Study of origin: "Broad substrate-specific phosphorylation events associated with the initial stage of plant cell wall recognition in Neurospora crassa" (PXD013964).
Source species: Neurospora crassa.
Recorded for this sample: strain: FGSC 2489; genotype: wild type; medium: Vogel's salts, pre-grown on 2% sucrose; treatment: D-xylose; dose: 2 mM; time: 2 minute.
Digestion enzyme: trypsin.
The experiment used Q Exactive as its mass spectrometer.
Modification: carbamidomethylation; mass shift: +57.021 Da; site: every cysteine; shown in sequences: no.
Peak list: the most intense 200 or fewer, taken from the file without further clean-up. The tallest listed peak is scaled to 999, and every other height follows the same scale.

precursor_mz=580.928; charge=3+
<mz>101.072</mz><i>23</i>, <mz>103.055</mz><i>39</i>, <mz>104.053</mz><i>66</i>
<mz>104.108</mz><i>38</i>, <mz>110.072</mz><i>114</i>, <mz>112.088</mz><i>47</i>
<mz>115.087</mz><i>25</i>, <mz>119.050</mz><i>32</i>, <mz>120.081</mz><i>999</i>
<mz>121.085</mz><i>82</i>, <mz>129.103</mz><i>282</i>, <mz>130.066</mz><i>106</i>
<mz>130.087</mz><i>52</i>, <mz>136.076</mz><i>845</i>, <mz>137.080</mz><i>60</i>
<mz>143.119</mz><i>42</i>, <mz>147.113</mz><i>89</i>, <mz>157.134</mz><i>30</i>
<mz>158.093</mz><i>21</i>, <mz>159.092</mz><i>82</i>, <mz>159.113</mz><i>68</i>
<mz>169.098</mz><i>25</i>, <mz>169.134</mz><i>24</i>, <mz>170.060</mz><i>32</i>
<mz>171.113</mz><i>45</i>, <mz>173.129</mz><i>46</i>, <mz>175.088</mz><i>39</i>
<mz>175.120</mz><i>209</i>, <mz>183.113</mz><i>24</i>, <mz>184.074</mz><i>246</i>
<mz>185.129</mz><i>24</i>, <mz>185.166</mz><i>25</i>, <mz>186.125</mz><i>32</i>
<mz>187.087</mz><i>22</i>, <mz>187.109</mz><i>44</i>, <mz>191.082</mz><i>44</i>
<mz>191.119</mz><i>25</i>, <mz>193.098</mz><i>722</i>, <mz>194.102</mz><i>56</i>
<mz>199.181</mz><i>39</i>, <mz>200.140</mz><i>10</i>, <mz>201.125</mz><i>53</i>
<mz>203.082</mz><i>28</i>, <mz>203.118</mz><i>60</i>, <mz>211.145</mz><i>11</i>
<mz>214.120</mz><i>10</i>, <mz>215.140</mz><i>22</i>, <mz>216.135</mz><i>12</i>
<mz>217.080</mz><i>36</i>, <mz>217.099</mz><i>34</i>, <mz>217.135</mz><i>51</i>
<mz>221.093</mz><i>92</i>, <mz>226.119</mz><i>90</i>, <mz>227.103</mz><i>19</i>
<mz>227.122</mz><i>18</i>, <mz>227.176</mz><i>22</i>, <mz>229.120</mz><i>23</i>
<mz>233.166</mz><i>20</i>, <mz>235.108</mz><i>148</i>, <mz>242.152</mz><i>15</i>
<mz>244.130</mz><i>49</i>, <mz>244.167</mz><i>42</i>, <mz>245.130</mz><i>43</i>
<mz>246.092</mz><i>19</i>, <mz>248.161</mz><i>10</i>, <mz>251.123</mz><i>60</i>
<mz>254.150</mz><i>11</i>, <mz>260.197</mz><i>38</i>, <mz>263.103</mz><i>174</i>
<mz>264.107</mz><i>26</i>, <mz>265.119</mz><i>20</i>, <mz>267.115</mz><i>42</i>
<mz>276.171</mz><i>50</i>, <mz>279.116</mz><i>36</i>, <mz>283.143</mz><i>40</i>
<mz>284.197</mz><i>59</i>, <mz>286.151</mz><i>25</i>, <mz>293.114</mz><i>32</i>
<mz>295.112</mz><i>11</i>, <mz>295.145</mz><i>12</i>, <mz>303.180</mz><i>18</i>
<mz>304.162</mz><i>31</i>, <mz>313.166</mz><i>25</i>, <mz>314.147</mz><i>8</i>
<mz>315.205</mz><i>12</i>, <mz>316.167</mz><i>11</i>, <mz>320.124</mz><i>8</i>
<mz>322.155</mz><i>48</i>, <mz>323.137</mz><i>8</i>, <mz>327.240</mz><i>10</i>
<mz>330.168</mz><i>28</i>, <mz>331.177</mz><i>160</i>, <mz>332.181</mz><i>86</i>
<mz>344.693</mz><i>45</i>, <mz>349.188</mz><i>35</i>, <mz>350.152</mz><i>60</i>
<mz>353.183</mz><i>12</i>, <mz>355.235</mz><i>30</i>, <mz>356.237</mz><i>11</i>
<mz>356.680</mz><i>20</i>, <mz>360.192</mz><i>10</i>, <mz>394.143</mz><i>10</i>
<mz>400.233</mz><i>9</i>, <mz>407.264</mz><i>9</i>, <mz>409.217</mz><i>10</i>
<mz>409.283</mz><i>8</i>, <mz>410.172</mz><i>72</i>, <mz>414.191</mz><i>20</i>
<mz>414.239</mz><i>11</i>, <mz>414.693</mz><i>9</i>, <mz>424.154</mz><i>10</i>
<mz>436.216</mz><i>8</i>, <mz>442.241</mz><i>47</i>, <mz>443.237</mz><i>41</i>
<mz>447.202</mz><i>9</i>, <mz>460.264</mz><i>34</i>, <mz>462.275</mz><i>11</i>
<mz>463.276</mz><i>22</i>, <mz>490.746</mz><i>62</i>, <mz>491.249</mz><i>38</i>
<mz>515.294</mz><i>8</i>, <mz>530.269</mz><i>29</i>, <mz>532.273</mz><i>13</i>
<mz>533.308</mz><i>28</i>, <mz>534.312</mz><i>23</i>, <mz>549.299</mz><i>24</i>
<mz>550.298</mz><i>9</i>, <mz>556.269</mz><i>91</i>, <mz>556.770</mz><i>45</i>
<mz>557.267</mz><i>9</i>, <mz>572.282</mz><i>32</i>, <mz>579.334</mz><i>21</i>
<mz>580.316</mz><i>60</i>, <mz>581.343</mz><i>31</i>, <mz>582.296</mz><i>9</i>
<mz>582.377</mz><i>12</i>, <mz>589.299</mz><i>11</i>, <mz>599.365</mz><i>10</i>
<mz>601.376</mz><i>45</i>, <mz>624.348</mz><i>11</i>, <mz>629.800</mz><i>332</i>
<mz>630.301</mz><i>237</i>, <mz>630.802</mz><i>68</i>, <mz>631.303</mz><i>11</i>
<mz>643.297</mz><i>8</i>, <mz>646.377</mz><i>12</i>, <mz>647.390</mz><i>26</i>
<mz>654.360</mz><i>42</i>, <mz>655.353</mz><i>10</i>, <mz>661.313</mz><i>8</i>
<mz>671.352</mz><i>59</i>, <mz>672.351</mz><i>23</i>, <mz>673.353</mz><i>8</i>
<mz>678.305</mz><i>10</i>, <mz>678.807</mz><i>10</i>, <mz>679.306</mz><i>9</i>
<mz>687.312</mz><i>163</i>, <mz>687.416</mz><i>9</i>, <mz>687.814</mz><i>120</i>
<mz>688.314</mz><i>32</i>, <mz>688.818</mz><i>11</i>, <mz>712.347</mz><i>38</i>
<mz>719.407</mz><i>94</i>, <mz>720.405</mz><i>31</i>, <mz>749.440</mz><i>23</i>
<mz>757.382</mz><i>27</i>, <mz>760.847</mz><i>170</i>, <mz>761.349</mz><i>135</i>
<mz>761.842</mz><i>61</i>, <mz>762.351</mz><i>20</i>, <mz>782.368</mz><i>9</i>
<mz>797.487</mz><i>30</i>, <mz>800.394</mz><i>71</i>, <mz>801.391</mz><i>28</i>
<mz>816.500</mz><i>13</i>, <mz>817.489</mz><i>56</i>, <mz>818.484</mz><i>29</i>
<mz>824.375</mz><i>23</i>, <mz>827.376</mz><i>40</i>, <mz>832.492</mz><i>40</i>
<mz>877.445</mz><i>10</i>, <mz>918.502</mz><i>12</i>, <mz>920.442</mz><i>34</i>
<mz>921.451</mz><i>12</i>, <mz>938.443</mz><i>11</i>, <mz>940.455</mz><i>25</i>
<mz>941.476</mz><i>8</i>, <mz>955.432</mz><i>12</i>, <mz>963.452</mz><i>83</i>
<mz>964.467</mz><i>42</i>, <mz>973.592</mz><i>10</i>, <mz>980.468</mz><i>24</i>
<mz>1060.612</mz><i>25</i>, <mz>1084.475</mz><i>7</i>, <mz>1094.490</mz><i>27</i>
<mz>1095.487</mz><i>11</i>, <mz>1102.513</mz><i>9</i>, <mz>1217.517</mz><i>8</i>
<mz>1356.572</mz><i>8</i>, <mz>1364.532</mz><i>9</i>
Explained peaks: y1 +R = 175.120, y2 +E = 304.162, y3 +R = 460.264, y5++ +VE = 344.693, y6++ +E = 409.217, y7++ +Y = 490.746, y8++ +M = 556.269, y9++ +F = 629.800, y10++ +D = 687.312, y11++ +F = 760.847, b2 +GY = 221.093, y1-NH3 = 158.093, y2-H2O = 286.151, y3-NH3 = 443.237, y4-NH3 = 572.282, y5-NH3 = 671.352, y6-NH3 = 800.394, y7-NH3 = 963.452, y8-NH3 = 1094.490, y10-H2O++ = 678.305, b2-H2O = 203.082, b3-H2O = 350.152, a2 = 193.098, int EV-CO = 201.125, int EV = 229.120, int FD-CO = 235.108, int FM-CO = 251.123, int FD = 263.103, int YE-CO = 265.119, int MY-CO = 267.115, int FM = 279.116, int YE = 293.114, int MY = 295.112, int DFM = 394.143, int FDF = 410.172, int MYE = 424.154, immonium M = 104.053, immonium R-NH3 = 112.088, immonium F = 120.081, immonium Y = 136.076, immonium F isotope = 121.085, immonium Y isotope = 137.080, a2 isotope = 194.102, int FD isotope = 264.107, y7++ isotope = 491.249, y8++ isotope = 556.770, y8++ 2nd isotope = 557.267, y9++ isotope = 630.301, y9++ 2nd isotope = 630.802, y9++ 3rd isotope = 631.303, y5-NH3 isotope = 672.351, y5-NH3 2nd isotope = 673.353, y10-H2O++ isotope = 678.807, y10-H2O++ 2nd isotope = 679.306, y10++ isotope = 687.814, y10++ 2nd isotope = 688.314, y10++ 3rd isotope = 688.818, y11++ isotope = 761.349, y6-NH3 isotope = 801.391, y8-NH3 isotope = 1095.487
Top hit: GYFDFMYEVERER
Chance of being right: 99%
Chemical formula: C79H109N19O24S
Calculated mass: 1739.7614 Da
Matched intensity: 57%
Bonds covered: 10 of 12
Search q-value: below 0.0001
Protein match: Eukaryotic translation initiation factor 3 subunit I (tif-34, Q7RXH4)
Protein positions: 320-332
Protein's organism: Neurospora crassa
Precursor neutral mass: 1739.762 Da
Stretches of unproven order: G1-Y2, V9-E10